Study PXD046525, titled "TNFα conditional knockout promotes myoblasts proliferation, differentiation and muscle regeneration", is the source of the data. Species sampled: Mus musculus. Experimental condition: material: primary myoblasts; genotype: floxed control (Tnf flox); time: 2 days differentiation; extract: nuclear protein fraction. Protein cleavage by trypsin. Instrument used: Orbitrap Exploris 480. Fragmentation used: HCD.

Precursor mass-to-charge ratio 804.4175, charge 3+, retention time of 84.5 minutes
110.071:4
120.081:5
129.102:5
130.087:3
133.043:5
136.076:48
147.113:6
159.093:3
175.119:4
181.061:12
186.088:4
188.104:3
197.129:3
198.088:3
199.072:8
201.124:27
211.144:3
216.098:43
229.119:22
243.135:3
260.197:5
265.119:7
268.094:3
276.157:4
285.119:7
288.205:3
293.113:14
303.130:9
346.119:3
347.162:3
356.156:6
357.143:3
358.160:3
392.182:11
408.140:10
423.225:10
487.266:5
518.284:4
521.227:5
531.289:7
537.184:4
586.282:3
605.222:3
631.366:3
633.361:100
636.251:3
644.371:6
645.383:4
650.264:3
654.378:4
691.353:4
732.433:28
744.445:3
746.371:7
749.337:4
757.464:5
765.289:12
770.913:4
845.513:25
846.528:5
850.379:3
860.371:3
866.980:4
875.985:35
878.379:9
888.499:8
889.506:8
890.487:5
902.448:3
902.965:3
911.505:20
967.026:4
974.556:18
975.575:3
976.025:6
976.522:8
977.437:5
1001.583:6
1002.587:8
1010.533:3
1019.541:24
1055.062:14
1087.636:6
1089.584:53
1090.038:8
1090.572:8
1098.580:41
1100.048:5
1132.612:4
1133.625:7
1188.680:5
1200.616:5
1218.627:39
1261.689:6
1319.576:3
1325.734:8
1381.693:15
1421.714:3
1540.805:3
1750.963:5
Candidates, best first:
1) SQSASEAPLSQHTLETLLEEIK (99%)
Modifications: none
Error: +3.3 ppm
Matched intensity: 44%
Bond coverage: 17 of 21
Organism: Mus musculus
Fragment assignments:
1089.58	y20-H2O(2+)
216.10	b2
1098.58	y20(2+)
875.99	y15(2+)
201.12	LS internal
845.51	y7
1019.54	y18(2+)
911.51	y16(2+)
974.56	y8
1055.06	y19(2+)
303.13	b3
1325.73	y11
976.52	y17(2+) M+1
199.07	b2-NH3
285.12	b3-H2O
976.03	y17(2+)
147.11	y1
356.16	b4-H2O
1087.64	y9
1188.68	y10
1750.96	y15
260.20	y2
129.10	y1-H2O
967.03	y17-H2O(2+)
770.91	y13(2+)
110.07	imm. H
518.28	y4
866.98	y15-H2O(2+)
1540.81	y13
357.14	b4-NH3
211.14	PL internal
744.45	y6
198.09	b2-H2O
188.10	a2
631.37	y5
130.09	y1-NH3
243.14	LE internal
1010.53	y18-H2O(2+)
Probably co-isolated: NAC[+57.0215]QMLMILGLEGR (2+, m/z 803.41): y1 175.12, b2 186.09, b3 346.12, y5 531.29, b5 605.22, y6 644.37, y8 888.50, y9 1001.58